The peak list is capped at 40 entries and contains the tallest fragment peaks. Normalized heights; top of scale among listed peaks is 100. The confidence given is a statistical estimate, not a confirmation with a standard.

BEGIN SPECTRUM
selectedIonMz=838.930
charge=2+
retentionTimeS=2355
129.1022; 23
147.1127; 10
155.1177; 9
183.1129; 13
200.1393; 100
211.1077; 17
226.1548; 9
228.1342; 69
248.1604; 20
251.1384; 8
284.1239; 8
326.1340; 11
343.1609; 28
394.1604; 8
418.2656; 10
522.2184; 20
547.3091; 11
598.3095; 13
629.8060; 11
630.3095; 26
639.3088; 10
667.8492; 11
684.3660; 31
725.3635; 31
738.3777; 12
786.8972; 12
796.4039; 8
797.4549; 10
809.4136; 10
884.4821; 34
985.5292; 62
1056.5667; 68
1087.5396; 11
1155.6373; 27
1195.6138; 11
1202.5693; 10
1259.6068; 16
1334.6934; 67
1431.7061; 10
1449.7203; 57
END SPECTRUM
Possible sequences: no confident match

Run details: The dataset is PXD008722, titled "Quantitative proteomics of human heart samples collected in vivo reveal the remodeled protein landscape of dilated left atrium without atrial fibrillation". This one is from Homo sapiens. The sample: material: right atrium biopsy; clinical group: mitral valve regurgitation; fraction: 1. Cleavage enzyme: trypsin. For these measurements the instrument was Q Exactive and fragmentation was done by HCD.